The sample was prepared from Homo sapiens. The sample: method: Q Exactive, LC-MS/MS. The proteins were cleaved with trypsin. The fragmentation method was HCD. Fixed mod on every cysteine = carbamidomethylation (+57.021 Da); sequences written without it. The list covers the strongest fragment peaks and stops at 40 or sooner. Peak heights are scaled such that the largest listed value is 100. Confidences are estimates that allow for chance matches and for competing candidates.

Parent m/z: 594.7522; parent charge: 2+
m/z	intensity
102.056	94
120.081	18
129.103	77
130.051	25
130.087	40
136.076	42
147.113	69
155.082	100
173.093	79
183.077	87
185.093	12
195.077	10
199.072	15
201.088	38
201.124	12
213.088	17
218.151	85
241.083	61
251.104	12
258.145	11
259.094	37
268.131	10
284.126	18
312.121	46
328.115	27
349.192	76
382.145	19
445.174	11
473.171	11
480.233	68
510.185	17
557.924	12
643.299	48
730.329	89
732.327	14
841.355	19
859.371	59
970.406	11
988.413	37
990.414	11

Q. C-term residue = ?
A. Lysine [K].

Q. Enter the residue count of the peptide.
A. Number of residues: 10.

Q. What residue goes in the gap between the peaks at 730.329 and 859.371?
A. That is a gap of 129.042, so it matches glutamate (E) (residue mass 129.043).

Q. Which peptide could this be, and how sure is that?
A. {"EAEESYMMAK": "near certain, 99%"}

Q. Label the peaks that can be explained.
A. y_1 +K = 147.113; y_2 +A = 218.151; y_3 +M = 349.192; y_4 +M = 480.233; y_5 +Y = 643.299; y_6 +S = 730.329; y_7 +E = 859.371; y_8 +E = 988.413; b_2 +EA = 201.088; y_1-18 = 129.103; y_1-17 = 130.087; y_2-17 = 201.124; y_7-18 = 841.355; y_8-18 = 970.406; b_2-18 = 183.077; b_3-18 = 312.121; a_1 = 102.056; a_2 = 173.093; int EE-18 = 241.083; int SY = 251.104; int EE = 259.094; int SYM = 382.145; imm Y = 136.076

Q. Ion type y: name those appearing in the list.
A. y1, y2, y3, y4, y5, y6, y7 and y8.